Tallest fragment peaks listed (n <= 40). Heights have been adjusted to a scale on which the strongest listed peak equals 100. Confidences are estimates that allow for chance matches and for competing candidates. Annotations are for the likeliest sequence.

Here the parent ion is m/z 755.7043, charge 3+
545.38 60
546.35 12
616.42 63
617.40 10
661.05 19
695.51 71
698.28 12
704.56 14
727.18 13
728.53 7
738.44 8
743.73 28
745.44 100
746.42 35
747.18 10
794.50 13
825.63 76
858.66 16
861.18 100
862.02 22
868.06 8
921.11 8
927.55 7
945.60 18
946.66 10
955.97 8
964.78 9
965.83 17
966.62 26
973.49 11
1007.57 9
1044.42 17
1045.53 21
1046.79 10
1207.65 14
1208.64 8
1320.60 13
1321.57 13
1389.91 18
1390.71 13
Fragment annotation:
545.38 → y5
546.35 → y5 13C
616.42 → y6
617.40 → y6 13C
661.05 → b11^2
695.51 → b12-H2O^2
704.56 → b12^2
745.44 → y7
746.42 → y7 13C
794.50 → b7
825.63 → b14^2
858.66 → y8 or y15-H2O^2
861.18 → b15^2
927.55 → y9-H2O
945.60 → y9
946.66 → y9 13C
973.49 → y17^2
1007.57 → b18-H2O^2
1044.42 → b9
1207.65 → b10
1208.64 → b10 13C
1320.60 → b11
1321.57 → b11 13C
Likeliest peptide: VGYPDDFSYYLSLEAPITSK, probable
Theoretical neutral mass: 2264.0889 Da
Precursor error: +1.0 ppm
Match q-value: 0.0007
Source protein: Putative endopeptidase (SAMN02745229_03745, A0A1M6EM26)
Residues: 429-448
Neutral mass: 2264.091 Da
Residues the ladder does not order: V1-Y3, P4-F7, S8-Y9, P16-K20

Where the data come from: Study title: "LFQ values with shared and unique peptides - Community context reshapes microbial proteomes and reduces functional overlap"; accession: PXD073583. Sample details: medium: YCFA medium. Cleaved with trypsin. Fragmentation was done with CID. Fragments were measured at unit resolution, so match them within 0.5 m/z.